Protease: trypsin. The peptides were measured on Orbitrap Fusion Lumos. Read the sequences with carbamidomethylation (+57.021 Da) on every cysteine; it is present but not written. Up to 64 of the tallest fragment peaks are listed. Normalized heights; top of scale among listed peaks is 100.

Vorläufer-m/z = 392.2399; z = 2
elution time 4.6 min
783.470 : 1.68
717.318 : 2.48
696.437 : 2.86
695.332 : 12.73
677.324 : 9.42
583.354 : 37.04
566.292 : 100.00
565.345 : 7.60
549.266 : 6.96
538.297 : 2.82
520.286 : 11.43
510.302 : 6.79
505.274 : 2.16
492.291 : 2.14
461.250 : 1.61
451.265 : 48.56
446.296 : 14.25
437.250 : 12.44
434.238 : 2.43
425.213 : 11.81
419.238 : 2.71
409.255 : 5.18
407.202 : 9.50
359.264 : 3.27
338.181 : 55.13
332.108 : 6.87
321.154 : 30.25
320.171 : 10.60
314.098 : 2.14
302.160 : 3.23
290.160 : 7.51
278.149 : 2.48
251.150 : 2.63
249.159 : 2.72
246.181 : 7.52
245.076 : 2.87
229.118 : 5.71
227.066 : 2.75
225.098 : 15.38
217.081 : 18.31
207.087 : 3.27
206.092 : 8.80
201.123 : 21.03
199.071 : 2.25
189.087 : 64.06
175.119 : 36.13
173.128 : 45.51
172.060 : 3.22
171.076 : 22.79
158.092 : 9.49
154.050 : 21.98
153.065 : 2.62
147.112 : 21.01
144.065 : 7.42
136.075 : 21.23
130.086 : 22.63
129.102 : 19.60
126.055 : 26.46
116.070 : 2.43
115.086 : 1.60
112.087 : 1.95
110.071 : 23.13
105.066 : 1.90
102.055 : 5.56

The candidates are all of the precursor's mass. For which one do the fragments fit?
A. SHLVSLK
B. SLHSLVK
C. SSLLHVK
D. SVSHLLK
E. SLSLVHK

SLHSLVK (B).

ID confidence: very strong
Assigned peaks: {"110.07": "Imm-H", "129.10": "y1-H2O", "130.09": "y1-NH3", "147.11": "y1", "173.13": "a2", "201.12": "b2", "246.18": "y2", "320.17": "b3-H2O", "338.18": "b3", "359.26": "y3", "407.20": "b4-H2O", "425.21": "b4", "437.25": "internal HSLV", "446.30": "y4", "451.27": "internal LHSL", "510.30": "a5", "520.29": "b5-H2O", "538.30": "b5", "565.35": "y5-H2O", "583.35": "y5", "696.44": "y6", "783.47": "prec"}